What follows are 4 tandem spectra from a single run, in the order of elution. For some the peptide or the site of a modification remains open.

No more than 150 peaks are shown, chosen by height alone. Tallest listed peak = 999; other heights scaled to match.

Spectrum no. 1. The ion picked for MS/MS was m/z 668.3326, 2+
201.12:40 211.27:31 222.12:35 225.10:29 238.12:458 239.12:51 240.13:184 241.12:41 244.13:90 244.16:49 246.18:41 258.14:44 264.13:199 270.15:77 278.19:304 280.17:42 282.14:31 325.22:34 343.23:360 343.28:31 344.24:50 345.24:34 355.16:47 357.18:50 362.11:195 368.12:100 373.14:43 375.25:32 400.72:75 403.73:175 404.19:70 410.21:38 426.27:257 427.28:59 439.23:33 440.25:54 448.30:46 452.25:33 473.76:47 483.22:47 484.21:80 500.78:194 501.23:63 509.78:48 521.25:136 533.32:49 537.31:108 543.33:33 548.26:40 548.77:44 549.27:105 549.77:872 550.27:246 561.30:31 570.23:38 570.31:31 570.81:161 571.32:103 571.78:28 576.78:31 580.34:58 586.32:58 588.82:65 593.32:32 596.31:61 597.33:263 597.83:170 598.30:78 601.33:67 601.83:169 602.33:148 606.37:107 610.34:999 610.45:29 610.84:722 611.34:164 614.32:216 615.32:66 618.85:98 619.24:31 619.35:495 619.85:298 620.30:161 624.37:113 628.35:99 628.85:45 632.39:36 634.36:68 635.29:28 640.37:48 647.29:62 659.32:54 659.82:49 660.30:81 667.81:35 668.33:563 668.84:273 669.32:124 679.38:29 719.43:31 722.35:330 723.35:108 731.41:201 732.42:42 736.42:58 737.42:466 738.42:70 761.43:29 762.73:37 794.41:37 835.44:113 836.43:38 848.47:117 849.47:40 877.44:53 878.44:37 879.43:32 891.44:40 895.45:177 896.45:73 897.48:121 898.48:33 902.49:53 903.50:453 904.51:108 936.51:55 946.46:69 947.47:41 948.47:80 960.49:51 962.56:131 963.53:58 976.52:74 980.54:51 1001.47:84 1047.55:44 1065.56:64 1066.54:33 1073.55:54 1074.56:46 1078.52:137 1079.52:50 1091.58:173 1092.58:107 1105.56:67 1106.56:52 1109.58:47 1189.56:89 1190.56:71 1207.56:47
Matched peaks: b2-H2O at 240.13, b2-NH3 at 241.12, y2 at 246.18, b2 at 258.14, y3-H2O at 325.22, y3 at 343.23, y3+i at 344.24, b3-NH3 at 355.16, internal-NEL at 357.18, internal-ENE at 373.14, y4-H3PO4 at 426.27, y4-H3PO4+i at 427.28, b4-H2O at 483.22, b4-NH3 at 484.21, b4 at 501.23, a5 at 586.32, b5-H2O at 596.31, b5 at 614.32, b5+i at 615.32, precursor-H3PO4²⁺ at 619.35, precursor-H3PO4²⁺+i at 619.85, y6-H3PO4 at 624.37, y6 at 722.35, y6+i at 723.35, b7-H2O at 794.41, y7 at 835.44, b8-H3PO4 at 895.45, b8-H3PO4+i at 896.45, y8-H2O at 946.46, y8-H2O+i at 947.47, y9-H3PO4 at 980.54, y9 at 1078.52, y9+i at 1079.52, b10-H3PO4 at 1091.58, b10-H3PO4+i at 1092.58, y10-H3PO4 at 1109.58, b10 at 1189.56, b10+i at 1190.56, y10 at 1207.56
Shortlist:
- KENELPTT(+79.97)PVK | high, 90%
- KENELPT(+79.97)TPVK | very low, 5%

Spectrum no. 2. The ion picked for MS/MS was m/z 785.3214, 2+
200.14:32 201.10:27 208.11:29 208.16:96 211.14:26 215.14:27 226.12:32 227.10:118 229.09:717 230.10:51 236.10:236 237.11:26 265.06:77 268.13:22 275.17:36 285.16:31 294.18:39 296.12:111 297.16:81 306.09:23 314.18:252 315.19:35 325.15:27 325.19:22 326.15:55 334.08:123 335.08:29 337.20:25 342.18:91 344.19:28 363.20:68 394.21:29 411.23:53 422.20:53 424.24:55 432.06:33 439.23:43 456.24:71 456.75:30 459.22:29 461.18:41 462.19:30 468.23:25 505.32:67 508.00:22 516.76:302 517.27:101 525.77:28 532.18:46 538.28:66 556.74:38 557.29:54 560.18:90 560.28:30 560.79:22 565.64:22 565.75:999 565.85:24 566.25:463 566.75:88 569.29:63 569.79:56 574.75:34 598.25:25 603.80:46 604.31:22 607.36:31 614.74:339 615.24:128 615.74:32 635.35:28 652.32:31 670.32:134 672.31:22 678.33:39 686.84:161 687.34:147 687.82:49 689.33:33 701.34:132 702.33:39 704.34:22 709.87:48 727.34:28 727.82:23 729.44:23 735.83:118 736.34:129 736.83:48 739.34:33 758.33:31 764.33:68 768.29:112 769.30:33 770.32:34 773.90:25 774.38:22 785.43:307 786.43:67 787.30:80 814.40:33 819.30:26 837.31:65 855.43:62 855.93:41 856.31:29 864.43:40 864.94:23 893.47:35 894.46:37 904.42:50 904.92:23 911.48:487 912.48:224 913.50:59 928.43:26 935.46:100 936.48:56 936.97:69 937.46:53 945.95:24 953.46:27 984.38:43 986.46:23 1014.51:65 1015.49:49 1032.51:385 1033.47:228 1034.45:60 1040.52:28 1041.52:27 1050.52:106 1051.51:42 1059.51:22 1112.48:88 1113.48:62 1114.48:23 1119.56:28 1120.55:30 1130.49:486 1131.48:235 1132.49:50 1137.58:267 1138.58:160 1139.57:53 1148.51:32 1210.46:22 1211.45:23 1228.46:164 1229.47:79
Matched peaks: y2-H2O at 200.14, a3 at 201.10, b3 at 229.09, b3+i at 230.10, y3 at 275.17, internal-GNL at 285.16, internal-PPV at 294.18, a4 at 314.18, a4+i at 315.19, b4-NH3 at 325.15, internal-NLP at 325.19, b4 at 342.18, y4-H3PO4 at 344.19, a5 at 411.23, b5-NH3 at 422.20, b5 at 439.23, y5-H3PO4 at 459.22, internal-PPVS(+79.97) at 461.18, y11-H3PO4²⁺ at 565.75, y11-H3PO4²⁺+i at 566.25, y11-H3PO4²⁺+2i at 566.75, a7 at 607.36, y11²⁺ at 614.74, y11²⁺+i at 615.24, y11²⁺+2i at 615.74, b7 at 635.35, y7-H3PO4 at 670.32, precursor-H3PO4²⁺ at 736.34, y7 at 768.29, y8-H3PO4 at 837.31, y11-H3PO4 at 1130.49, y11-H2O at 1210.46, y11 at 1228.46, y11+i at 1229.47
Shortlist:
- GGNLPPVS(+79.97)PNDS(+79.97)GAK | very high, 99%

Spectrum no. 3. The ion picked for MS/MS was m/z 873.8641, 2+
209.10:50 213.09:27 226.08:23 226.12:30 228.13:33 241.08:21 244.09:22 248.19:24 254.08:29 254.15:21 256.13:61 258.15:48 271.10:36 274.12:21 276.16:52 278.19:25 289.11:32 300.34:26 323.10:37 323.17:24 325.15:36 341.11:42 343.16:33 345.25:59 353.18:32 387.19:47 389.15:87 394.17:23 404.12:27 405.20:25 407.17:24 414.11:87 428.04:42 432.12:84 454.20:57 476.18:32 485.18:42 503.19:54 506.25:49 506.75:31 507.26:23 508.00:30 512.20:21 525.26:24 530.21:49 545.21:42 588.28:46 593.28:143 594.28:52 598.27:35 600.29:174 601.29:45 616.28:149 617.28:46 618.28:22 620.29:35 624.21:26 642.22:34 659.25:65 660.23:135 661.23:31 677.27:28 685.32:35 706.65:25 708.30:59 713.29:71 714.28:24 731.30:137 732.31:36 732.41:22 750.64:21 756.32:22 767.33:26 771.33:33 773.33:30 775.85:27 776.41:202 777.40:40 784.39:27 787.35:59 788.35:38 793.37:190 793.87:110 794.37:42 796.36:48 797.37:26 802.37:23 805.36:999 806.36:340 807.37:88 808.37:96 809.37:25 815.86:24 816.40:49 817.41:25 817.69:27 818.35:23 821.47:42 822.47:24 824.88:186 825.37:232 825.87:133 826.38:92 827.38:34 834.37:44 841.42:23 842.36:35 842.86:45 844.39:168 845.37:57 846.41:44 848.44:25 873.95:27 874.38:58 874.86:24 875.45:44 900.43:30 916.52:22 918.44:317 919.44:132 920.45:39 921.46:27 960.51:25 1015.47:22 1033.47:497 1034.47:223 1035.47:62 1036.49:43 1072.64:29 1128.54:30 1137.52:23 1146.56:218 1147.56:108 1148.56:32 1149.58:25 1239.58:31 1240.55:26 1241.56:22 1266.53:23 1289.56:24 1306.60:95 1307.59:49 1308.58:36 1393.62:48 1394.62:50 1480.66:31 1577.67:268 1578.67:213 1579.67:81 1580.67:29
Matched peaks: internal-PD at 213.09, b3-H3PO4 at 256.13, y2-H2O at 258.15, internal-C(+57.02)L at 274.12, y2 at 276.16, b4-H3PO4 at 343.16, y3-H2O at 387.19, internal-C(+57.02)LD at 389.15, y7-H2O²⁺ at 394.17, y3 at 405.20, internal-SC(+57.02)LD at 476.18, b5-H3PO4 at 503.19, y4 at 506.25, internal-PDSTE at 530.21, y5 at 593.28, y5+i at 594.28, b6-H3PO4 at 616.28, b6-H3PO4+i at 617.28, b6-H3PO4+2i at 618.28, y6 at 708.30, b7-H3PO4 at 731.30, b7-H3PO4+i at 732.31, y7-H2O at 787.35, y7-H2O+i at 788.35, y7 at 805.36, y7+i at 806.36, y7+2i at 807.37, precursor-H3PO4²⁺ at 824.88, b8-H3PO4 at 844.39, y8-H2O at 900.43, y8 at 918.44, y8+i at 919.44, y8+2i at 920.45, y9-H2O at 1015.47, y9 at 1033.47, y9+i at 1034.47, y9+2i at 1035.47, y10-H2O at 1128.54, y10 at 1146.56, y10+i at 1147.56, y10+2i at 1148.56, y11-NH3 at 1289.56, y11 at 1306.60, y12 at 1393.62, y12+i at 1394.62, y13 at 1480.66
Shortlist:
- VS(+79.97)SSC(+57.02)LDLPDSTEEK | moderate, 75%
- VSS(+79.97)SC(+57.02)LDLPDSTEEK | very low, 20%

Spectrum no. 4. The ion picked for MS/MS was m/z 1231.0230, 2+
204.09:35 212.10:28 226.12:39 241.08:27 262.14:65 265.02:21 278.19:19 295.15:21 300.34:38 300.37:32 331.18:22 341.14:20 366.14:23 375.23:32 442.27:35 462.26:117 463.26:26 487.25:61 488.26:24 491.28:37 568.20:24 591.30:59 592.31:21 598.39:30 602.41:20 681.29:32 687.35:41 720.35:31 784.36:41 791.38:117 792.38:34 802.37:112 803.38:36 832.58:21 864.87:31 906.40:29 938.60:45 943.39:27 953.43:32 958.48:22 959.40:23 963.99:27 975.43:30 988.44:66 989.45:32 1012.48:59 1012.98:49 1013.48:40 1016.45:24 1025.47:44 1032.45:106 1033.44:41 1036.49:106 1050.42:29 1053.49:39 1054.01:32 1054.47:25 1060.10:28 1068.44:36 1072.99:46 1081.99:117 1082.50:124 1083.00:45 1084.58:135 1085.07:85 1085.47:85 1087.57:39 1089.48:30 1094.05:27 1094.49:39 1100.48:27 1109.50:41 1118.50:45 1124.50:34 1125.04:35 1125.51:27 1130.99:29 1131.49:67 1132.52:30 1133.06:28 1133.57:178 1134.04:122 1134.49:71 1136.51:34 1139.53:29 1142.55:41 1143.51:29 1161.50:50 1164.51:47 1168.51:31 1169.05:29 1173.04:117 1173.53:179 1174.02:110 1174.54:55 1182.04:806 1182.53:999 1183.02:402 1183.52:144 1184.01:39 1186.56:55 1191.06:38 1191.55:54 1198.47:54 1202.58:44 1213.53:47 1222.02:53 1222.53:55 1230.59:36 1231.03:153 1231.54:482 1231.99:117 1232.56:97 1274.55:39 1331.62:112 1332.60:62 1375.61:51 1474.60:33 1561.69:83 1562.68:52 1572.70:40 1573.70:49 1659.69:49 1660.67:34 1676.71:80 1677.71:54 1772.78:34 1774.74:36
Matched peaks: internal-GGP at 212.10, y2 at 262.14, internal-EGGP at 341.14, y3 at 375.23, y4 at 462.26, y4+i at 463.26, y5 at 591.30, y5+i at 592.31, b7 at 687.35, y6 at 720.35, b8-H2O at 784.36, y7 at 791.38, y7+i at 792.38, b8 at 802.37, y8 at 906.40, y17-NH3²⁺ at 943.39, y9-H3PO4 at 975.43, b10 at 988.44, b10+i at 989.45, y10-H3PO4 at 1032.45, y20-H3PO4²⁺ at 1053.49, y21-H3PO4²⁺ at 1081.99, y21-H3PO4²⁺+i at 1082.50, y21-H3PO4²⁺+2i at 1083.00, b11 at 1089.48, y21²⁺ at 1130.99, y21²⁺+i at 1131.49, y11-H3PO4 at 1161.50, precursor-H3PO4²⁺ at 1182.04, b12 at 1202.58, precursor-H2O²⁺ at 1222.02, precursor-H2O²⁺+i at 1222.53, b13 at 1331.62, y13-H3PO4 at 1375.61, y15-H3PO4 at 1561.69, y15-H3PO4+i at 1562.68, b16-H3PO4 at 1572.70, b16-H3PO4+i at 1573.70, y15 at 1659.69, y16-H3PO4 at 1676.71, y16-H3PO4+i at 1677.71, b18-H3PO4 at 1772.78
Shortlist:
- AEGGPFKDGETLEGS(+79.97)DAEESLDK | very high, 99%

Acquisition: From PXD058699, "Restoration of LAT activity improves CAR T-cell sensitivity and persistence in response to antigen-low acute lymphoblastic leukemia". The biological material was derived from Homo sapiens. SDS/TCEP lysis, SP3 digestion with Lys-C/trypsin, TiO2 then Fe-NTA phosphopeptide enrichment, high-pH C18 fractionation into 12 concatenated fractions; SILAC (light/medium/heavy) analysed on Q Exactive HF-X. Sample conditions: strain: Jurkat (CD22BBz CAR clone) co-incubated with NALM6; material: cells; time: 15 min co-incubation; extract: phosphopeptides (TiO2 and Fe-NTA enrichment); fraction: high pH fraction 6. The digest was prepared with trypsin. Fragmentation was carried out by HCD, with Q Exactive HF-X as the instrument.